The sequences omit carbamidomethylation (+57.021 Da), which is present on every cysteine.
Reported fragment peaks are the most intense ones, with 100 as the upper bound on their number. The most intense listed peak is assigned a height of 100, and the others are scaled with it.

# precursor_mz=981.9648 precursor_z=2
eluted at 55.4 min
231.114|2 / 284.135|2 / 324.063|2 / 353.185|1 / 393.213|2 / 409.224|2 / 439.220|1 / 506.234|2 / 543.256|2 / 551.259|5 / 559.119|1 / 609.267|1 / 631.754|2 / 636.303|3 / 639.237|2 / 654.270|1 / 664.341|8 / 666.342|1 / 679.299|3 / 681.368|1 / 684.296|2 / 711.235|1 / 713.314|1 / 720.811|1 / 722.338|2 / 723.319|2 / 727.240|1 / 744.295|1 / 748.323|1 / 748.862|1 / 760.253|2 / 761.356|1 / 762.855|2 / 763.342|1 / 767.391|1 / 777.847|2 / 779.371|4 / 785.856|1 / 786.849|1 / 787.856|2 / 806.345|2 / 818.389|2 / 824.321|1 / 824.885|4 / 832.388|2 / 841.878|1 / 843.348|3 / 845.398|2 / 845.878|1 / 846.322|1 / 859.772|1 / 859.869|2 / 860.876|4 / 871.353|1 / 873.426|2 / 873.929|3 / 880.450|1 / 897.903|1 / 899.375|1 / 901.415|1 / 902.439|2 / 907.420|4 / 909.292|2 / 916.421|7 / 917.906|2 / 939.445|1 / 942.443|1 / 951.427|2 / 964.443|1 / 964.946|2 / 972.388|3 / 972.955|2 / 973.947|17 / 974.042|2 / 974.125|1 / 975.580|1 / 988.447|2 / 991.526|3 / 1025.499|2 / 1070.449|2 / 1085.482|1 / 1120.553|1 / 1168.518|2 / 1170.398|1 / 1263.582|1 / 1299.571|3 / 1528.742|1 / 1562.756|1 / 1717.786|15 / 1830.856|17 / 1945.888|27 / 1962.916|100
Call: unknown
Measured neutral mass: 1961.915 Da

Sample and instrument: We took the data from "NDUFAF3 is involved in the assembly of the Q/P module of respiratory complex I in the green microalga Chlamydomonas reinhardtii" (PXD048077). Source organism: Chlamydomonas reinhardtii. Sample conditions: material: purified mitochondria; extract: immunoprecipitation eluate. The proteins had been digested by trypsin. Acquired on Q Exactive.